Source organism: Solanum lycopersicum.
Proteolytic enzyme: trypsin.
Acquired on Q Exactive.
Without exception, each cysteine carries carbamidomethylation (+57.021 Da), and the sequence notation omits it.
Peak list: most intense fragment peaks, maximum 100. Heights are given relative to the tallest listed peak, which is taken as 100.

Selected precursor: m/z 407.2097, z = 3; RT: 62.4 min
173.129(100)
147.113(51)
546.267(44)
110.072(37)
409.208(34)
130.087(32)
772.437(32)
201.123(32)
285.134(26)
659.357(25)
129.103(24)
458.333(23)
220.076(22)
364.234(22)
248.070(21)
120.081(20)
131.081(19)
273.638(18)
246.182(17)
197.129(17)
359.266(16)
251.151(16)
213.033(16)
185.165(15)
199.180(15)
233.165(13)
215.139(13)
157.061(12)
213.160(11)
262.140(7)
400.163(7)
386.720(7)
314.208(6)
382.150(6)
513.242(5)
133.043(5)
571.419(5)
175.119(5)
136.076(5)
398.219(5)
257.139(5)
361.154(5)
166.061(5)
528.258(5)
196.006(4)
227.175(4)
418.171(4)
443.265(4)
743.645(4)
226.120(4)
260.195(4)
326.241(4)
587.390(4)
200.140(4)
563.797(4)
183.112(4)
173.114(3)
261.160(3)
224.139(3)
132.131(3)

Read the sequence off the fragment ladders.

The 3+ precursor ion, m/z 407.2097, has neutral mass 1218.607 Da.

y ladder, starting at 19.018 for water plus a proton, read from the C-terminus:
y1 147.113: +128.095 = K
y2 262.140: +115.027 = D
y3 409.208: +147.068 = F
y4 546.267: +137.059 = H
y5 659.357: +113.090 = L/I
y6 772.437: +113.080 = L/I
Subtracting the last y ion from MH+: 447.18 = a gap (residues unknown)

So far the sequence reads <447.18>LLHFDK, with masses in place of the unread parts. Any L could be I.

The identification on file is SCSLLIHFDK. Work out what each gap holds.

447.18 Da is SC[Carbamidomethyl]SL, whose residues add up to 447.179.
The peptide's calculated mass is 1218.607 Da.

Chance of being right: 0.99
Labelled peaks: 173.13 (int. SL-CO); 147.11 (y1); 546.27 (y4); 110.07 (immonium H); 409.21 (y3); 130.09 (y1-NH3); 772.44 (y6); 201.12 (int. SL); 285.13 (int. HF); 659.36 (y5); 129.10 (y1-H2O); 220.08 (a2); 364.23 (int. LIH); 248.07 (b2); 120.08 (immonium F); 273.64 (y4²⁺); 251.15 (int. IH); 199.18 (int. LL-CO); 262.14 (y2); 400.16 (int. HFD); 386.72 (y6²⁺); 314.21 (int. SLL); 513.24 (int. IHFD); 133.04 (immonium C(cam)); 398.22 (int. IHF); 257.14 (int. HF-CO); 361.15 (int. CSL); 528.26 (y4-H2O); 227.18 (int. LL); 443.27 (y7²⁺); 183.11 (int. SL-H2O)